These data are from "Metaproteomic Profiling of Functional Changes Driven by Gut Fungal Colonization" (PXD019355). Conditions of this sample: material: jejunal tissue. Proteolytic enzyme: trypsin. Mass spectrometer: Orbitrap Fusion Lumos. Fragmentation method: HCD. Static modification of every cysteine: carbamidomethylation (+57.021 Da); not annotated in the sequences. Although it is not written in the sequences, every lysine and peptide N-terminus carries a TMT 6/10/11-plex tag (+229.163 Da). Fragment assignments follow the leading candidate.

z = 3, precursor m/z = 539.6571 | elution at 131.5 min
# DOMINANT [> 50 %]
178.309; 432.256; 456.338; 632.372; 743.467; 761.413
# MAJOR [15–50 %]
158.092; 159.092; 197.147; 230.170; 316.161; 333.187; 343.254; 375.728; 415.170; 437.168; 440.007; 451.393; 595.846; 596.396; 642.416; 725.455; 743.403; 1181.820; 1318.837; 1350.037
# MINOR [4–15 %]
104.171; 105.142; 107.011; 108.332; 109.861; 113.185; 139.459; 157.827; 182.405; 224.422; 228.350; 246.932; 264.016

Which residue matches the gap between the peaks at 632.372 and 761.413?
The observed gap, 129.041, agrees with the residue mass of glutamate (E), 129.043.

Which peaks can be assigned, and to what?
333.19 (y3) | 432.26 (y4) | 632.37 (y6) | 761.41 (y7) | 343.25 (b1) | 456.34 (b2) | 642.42 (b3) | 743.47 (b4) | 158.09 (y1-NH3) | 316.16 (y3-NH3) | 743.40 (y7-H2O) | 725.46 (b4-H2O) | 159.09 (imm(W)) | 230.17 (tag ion)

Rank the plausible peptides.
{"LLWTLESLVTGR": "99%"}